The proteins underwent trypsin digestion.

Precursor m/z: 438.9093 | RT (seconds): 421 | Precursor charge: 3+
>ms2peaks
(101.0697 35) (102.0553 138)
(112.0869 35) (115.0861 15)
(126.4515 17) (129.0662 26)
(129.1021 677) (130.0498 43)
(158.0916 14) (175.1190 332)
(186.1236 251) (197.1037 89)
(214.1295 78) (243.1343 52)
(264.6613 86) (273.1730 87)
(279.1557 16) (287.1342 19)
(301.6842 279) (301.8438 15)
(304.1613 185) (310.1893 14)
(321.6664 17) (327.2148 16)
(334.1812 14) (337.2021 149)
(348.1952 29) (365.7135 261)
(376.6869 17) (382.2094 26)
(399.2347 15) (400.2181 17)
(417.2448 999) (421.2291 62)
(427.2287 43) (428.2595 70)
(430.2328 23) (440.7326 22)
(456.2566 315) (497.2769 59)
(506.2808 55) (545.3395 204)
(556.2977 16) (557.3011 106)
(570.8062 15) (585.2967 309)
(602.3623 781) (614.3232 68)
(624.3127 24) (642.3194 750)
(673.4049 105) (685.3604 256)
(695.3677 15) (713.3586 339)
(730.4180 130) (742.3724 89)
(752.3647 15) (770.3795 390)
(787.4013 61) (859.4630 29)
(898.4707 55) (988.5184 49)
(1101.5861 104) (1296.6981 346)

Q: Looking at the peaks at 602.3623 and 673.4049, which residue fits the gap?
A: The spacing of 71.0426 matches alanine (A), whose residue mass is 71.0371.

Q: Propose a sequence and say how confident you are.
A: GRLEEGAGKLER 99%

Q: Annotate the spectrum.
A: 101.0697 is internal-GA-CO, 102.0553 is imm. E, 112.0869 is imm. R-NH3, 129.0662 is internal-GA, 158.0916 is y(1)-NH3+, 175.1190 is y(1)+, 186.1236 is internal-GK, 197.1037 is b(2)-NH3+, 214.1295 is b(2)+, 243.1343 is internal-LE, 264.6613 is y(4)-NH3++, 273.1730 is y(4)++, 287.1342 is y(2)-NH3+, 301.6842 is y(5)++, 304.1613 is y(2)+, 310.1893 is b(3)-NH3+, 321.6664 is b(6)++, 327.2148 is b(3)+, 337.2021 is y(6)++, 365.7135 is y(7)++, 376.6869 is b(8)-H2O++, 399.2347 is y(3)-H2O+, 400.2181 is y(3)-NH3+, 417.2448 is y(3)+, 421.2291 is y(8)-H2O++, 428.2595 is a(4)+, 430.2328 is y(8)++, 440.7326 is b(9)-H2O++, 456.2566 is b(4)+, 497.2769 is b(10)-H2O++, 506.2808 is b(10)++, 545.3395 is y(4)+, 557.3011 is a(5)+, 570.8062 is b(11)++, 585.2967 is b(5)+, 602.3623 is y(5)+, 614.3232 is a(6)+, 624.3127 is b(6)-H2O+, 642.3194 is b(6)+, 673.4049 is y(6)+, 685.3604 is a(7)+, 713.3586 is b(7)+, 730.4180 is y(7)+, 752.3647 is b(8)-H2O+, 770.3795 is b(8)+, 859.4630 is y(8)+, 898.4707 is b(9)+, 1101.5861 is y(10)+